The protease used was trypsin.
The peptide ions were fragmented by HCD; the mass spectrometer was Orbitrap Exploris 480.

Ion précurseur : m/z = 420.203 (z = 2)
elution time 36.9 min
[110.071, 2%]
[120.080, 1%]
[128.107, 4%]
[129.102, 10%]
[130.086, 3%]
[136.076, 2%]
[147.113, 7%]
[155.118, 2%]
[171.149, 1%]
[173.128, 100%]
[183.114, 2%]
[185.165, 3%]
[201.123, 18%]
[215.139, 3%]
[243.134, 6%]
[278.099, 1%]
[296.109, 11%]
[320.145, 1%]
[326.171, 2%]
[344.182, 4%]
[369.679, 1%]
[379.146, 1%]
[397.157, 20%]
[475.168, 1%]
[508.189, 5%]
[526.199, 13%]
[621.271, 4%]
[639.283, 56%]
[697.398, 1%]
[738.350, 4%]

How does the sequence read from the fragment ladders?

The neutral mass of the precursor (m/z 420.203, 2+) is 838.391 Da.

We read the y series from the C-terminus, starting from water plus a proton (19.018):
y1 147.113: +128.095 = K
y2 296.109: +148.996 = C(+45.99)
y3 397.157: +101.048 = T
y4 526.199: +129.042 = E
y5 639.283: +113.084 = L/I
y6 738.350: +99.067 = V
From: last y ion; to: whole peptide (MH+); difference: 101.05 = T

TVIETC[Methylthio]K matches; calculated mass 838.393 Da. The steps do not tell L from I, so the letters chosen there are not shown by the ladders.

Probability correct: 0.99
What each peak is: y1 (147.113); y2 (296.109); y3 (397.157); y4 (526.199); y5 (639.283); y5²⁺ (320.145); y6 (738.350); y6²⁺ (369.679); b2 (201.123); y1-H2O (129.102); y1-NH3 (130.086); y2-H2O (278.099); y3-H2O (379.146); y4-H2O (508.189); y5-H2O (621.271); b2-H2O (183.114); a2 (173.128); internal-IE-CO (215.139); internal-IE (243.134); internal-IET-H2O (326.171); internal-IET (344.182)